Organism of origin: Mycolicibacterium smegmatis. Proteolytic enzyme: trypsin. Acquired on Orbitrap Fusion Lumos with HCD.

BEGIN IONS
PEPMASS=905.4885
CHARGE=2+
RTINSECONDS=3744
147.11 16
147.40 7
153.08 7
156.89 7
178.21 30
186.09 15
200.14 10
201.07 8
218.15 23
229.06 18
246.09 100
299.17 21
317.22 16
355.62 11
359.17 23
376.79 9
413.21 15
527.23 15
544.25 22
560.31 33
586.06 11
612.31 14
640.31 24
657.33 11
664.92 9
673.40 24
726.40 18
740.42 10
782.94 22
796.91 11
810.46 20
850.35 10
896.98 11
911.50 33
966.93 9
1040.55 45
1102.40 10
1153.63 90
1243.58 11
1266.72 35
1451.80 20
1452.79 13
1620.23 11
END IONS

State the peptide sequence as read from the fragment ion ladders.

The precursor at m/z 905.4885 with charge 2+ has a neutral mass of 1808.962 Da.

y ladder, read from the C-terminal end, beginning with water plus a proton (19.018):
y1 147.11: +128.09 = K
y2 218.15: +71.04 = A
y3 317.22: +99.07 = V
y5 560.31: +243.09 = a mass that would fit D + Q, or E + N, or G + W
y6 673.40: +113.09 = L/I
y7 810.46: +137.06 = H
y8 911.50: +101.04 = T
y9 1040.55: +129.05 = E
y10 1153.63: +113.08 = L/I
y11 1266.72: +113.09 = L/I
y13 1451.80: +185.08 = a mass that would fit A + N, or G + Q
Last y -> MH+ (whole peptide): 358.17 = a gap, left open

For the b series, read from the N-terminus and start from a proton (1.007):
b2 246.09: +245.08 = a mass that would fit M + N
b3 359.17: +113.08 = L/I
b5 544.25: +185.08 = a mass that would fit A + N, or G + Q
b6 657.33: +113.08 = L/I

Putting the steps together: [245.08 Da]L[185.08 Da]LLETHL[243.09 Da]VAK. This is not a full sequence. L stands for leucine or isoleucine, which have the same mass.

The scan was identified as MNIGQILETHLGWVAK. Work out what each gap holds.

MN accounts for the 245.08 gap (calc. 245.083).
GQ accounts for the 185.08 gap (calc. 185.080).
GW accounts for the 243.09 gap (calc. 243.101).
The whole peptide comes to 1808.961 Da, against 1808.962 measured.

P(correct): 99%
Fragment matches:
246.09  b2
1153.63  y10
1040.55  y9
1266.72  y11
560.31  y5
911.50  y8
673.40  y6
640.31  b6-NH3
218.15  y2
359.17  b3
544.25  b5
782.94  y14(2+)
299.17  internal IGQ
1451.80  y13
810.46  y7
229.06  b2-NH3
726.40  y13(2+)
317.22  y3
147.11  y1
186.09  internal GQ
413.21  internal NIGQ
527.23  b5-NH3
796.91  b14(2+)
896.98  p-NH3(2+)
657.33  b6
200.14  y2-H2O